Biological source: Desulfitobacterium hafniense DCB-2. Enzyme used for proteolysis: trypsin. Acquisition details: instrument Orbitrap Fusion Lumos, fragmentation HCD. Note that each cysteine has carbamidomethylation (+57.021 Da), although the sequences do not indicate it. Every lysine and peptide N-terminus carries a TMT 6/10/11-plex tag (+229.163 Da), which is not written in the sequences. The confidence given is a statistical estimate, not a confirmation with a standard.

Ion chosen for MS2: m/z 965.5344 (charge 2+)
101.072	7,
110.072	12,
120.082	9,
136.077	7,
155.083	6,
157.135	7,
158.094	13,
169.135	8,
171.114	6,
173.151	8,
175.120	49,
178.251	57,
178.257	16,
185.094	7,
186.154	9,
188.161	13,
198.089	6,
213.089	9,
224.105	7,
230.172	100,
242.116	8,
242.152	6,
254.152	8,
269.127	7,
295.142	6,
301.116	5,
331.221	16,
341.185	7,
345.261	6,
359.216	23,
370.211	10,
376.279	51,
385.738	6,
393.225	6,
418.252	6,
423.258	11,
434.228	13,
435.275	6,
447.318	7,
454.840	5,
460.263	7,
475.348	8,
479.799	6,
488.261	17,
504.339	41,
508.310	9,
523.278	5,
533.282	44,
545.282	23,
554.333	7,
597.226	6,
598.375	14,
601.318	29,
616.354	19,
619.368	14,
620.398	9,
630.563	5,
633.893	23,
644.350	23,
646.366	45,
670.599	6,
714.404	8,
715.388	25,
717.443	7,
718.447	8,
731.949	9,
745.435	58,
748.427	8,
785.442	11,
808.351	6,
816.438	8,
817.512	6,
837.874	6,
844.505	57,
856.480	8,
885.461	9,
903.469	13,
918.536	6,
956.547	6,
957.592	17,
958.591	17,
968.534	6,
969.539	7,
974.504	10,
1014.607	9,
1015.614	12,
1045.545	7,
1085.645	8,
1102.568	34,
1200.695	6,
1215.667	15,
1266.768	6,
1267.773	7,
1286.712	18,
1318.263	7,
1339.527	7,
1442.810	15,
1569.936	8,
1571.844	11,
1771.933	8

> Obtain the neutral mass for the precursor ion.
1929.054 Da, obtained as 2 × (m/z − 1.00728).

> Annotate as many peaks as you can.
y1 +R	175.120
y13	1286.712
y15 +GV	1442.810
y16 +E	1571.844
b1 +E	359.216
b2 +E	488.261
b3 +G	545.282
b4 +V	644.350
b5 +A	715.388
b6 +T	816.438
b7 +S	903.469
b8 +A	974.504
b9 +A	1045.545
b10 +G	1102.568
y1-NH3	158.094
b7-H2O	885.461
a1	331.221
a2	460.263
a4	616.354
internal AGI	242.152
internal AGIQ	370.211
immonium Q	101.072
cleaved tag	230.172

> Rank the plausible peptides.
1. EEGVATSAAGIQAILDR, very high

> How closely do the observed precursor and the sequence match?
Against the calculated m/z of 965.5258, the error is +8.9 ppm.

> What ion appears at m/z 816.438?
At m/z 816.438 the ion is b6, which denotes the first 6 residues (EEGVAT), charge 1+.

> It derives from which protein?
Acetaldehyde dehydrogenase (Dhaf_1244, B8G186), residues 51 to 67.